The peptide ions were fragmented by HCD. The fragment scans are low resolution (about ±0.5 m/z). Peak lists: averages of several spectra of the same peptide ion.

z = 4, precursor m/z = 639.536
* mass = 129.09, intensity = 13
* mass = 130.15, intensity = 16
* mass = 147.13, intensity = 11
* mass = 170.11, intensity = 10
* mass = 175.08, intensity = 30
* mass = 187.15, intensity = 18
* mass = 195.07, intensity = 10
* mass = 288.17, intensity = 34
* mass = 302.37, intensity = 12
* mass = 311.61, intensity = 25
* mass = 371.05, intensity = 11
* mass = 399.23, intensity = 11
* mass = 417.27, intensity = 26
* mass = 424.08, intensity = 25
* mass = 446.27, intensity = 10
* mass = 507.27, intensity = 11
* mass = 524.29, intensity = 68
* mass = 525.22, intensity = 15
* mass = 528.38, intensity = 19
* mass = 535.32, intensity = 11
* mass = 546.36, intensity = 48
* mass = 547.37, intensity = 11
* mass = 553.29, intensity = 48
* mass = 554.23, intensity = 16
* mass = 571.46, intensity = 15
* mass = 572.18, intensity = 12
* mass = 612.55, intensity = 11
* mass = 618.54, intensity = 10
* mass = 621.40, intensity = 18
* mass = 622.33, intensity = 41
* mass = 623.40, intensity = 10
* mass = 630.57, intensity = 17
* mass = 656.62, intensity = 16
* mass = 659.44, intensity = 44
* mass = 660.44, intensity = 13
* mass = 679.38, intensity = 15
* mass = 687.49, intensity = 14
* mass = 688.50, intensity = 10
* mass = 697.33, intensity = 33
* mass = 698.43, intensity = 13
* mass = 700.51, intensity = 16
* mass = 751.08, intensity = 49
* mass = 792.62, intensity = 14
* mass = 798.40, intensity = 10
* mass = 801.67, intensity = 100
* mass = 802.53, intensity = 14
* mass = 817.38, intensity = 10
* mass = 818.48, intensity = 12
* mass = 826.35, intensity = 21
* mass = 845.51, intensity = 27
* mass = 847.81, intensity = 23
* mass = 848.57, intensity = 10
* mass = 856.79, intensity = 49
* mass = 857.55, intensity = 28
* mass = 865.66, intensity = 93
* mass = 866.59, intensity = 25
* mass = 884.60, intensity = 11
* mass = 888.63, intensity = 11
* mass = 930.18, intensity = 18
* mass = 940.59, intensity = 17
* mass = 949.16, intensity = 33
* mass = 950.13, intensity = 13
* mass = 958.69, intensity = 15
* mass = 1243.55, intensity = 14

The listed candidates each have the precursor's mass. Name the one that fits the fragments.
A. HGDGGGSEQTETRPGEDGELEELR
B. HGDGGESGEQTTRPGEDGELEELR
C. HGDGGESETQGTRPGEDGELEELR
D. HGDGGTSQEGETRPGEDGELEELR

Selected: B, HGDGGESGEQTTRPGEDGELEELR.

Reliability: 99%
Peak annotations:
175.08: y_1
195.07: b_2
288.17: y_2
417.27: y_3
424.08: b_5
528.38: y_4-H2O or b_11++
546.36: y_4
547.37: y_4 isotope
553.29: b_6
554.23: b_6 isotope
622.33: b_7-H2O or y_11++
659.44: y_5
660.44: y_5 isotope
679.38: b_8-H2O
697.33: b_8
698.43: b_8 isotope
700.51: y_12++
751.08: y_13++
792.62: y_14-H2O++
798.40: b_16++ or a_9
801.67: y_14++
826.35: b_9
845.51: y_7
865.66: y_15++
884.60: b_18++
930.18: y_16++
949.16: b_19++
958.69: y_17++
1243.55: y_11